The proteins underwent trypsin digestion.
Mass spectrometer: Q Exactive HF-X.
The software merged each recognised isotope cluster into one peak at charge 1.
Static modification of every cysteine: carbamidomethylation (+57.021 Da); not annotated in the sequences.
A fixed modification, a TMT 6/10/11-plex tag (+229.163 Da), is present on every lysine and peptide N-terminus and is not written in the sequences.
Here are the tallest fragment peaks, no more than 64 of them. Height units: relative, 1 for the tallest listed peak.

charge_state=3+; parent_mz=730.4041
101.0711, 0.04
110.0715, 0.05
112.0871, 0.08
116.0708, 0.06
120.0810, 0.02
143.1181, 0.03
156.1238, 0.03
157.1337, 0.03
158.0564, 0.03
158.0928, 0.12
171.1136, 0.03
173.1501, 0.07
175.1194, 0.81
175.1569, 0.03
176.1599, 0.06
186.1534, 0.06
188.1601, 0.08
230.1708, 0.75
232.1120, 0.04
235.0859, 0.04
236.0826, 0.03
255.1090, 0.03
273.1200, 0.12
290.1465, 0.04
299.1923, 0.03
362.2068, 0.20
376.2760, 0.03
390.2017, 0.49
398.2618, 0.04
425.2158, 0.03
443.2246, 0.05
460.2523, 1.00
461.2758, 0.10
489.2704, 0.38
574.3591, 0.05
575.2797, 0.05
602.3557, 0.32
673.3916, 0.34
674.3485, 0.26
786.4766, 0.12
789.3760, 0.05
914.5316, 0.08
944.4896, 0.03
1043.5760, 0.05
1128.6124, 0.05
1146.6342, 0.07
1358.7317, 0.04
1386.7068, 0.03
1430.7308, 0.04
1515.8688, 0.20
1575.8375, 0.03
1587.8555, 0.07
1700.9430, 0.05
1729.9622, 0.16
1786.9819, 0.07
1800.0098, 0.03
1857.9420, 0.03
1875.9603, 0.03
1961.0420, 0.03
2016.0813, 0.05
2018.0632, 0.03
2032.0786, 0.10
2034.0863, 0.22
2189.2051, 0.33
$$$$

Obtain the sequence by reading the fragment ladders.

At charge 3+, a precursor m/z of 730.4041 gives a neutral mass of 2188.190 Da.

y ladder, read from the C-terminal end, beginning with water plus a proton (19.018):
y1 175.1194: +156.1016 = R
y2 290.1465: +115.0271 = D
y4 460.2523: +170.1058 = a gap that fits A + V, or G + L/I (order open)
y5 575.2797: +115.0274 = D
y6 674.3485: +99.0688 = V
y7 789.3760: +115.0275 = D
y8 1146.6342: +357.2582 = K(+229.16)
y 1587.8555: +441.2213 = a gap that this step does not resolve
y 1700.9430: +113.0875 = L/I
y 1800.0098: +99.0668 = V
From: last y ion; to: whole peptide (MH+); difference: 389.19 = C(+57.02) with the terminal +229.16

b ladder as read from the N-terminus, with a proton (1.007) as the base:
b1 390.2017: +389.1944 = C(+57.02) with the terminal +229.16
b2 489.2704: +99.0687 = V
b3 602.3557: +113.0853 = L/I
b4 673.3916: +71.0359 = A
b5 786.4766: +113.0850 = L/I
b6 914.5316: +128.0550 = Q
b7 1043.5760: +129.0444 = E
b9 1515.8688: +472.2928 = a gap that fits D + K(+229.16) (order open)
b11 1729.9622: +214.0934 = a gap that fits D + V (order open)
b12 1786.9819: +57.0197 = G
Delta (MH+ - H2O - last b): 384.21 = a gap that this step does not resolve

From b 1786.9819, y 290.1465 and the neutral mass: 113.08 = L/I

The matched peptide reads CVIALQEKDVDGLDR and has a calculated mass of 2188.193 Da. The mass differences alone cannot distinguish L from I.

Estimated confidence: very high, 99%
Assignments: y4 (460.2523); y1 (175.1194); whole tag (230.1708); b1 (390.2017); b2 (489.2704); b4 (673.3916); prec (2189.2051); b3 (602.3557); y6 (674.3485); a1 (362.2068); b9 (1515.8688); b11 (1729.9622); y2-NH3 (273.1200); b5 (786.4766); y1-NH3 (158.0928); a2 (461.2758); b6 (914.5316); imm(R-NH3) (112.0871); y8 (1146.6342); y12 (1587.8555); b12 (1786.9819); b7 (1043.5760); y4-NH3 (443.2246); y13 (1700.9430); y5 (575.2797); a3 (574.3591); y7 (789.3760); y2 (290.1465); imm(Q) (101.0711); GL-CO internal (143.1181); y14 (1800.0098); y10-NH3 (1386.7068); GL internal (171.1136)